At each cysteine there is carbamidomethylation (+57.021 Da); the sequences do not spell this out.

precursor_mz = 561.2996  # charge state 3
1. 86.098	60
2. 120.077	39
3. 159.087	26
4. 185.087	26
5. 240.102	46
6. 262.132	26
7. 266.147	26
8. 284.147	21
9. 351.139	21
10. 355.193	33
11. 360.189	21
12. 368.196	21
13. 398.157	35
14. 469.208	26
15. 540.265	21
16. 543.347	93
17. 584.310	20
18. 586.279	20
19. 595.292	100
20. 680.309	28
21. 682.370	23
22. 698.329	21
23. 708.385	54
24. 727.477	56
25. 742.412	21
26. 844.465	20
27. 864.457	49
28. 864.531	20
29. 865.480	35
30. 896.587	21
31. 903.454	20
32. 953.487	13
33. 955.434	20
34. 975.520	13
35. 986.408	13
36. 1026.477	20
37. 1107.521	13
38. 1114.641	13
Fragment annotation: 727.477 -> y7 | 469.208 -> b5 | 955.434 -> b9 | 1026.477 -> b10 | 86.098 -> L/I immonium
Rank 1: APGDQAWTQALPSVIK [90%]
Modified residues: none
Formula: C76H120N20O23
Cleavages seen: 3 of 15
Protein: D-glutamate cyclase, mitochondrial (DGLUCY, Q7Z3D6)
Residues: 552-567
Protein's organism: Homo sapiens
Neutral mass: 1680.877 Da
Order not shown by the fragments: A1-Q5, A6-Q9, L11-K16

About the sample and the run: Source organism: Homo sapiens. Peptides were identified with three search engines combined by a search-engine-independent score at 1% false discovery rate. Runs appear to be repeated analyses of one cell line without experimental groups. For digestion, trypsin was used. Spectra from TripleTOF 5600.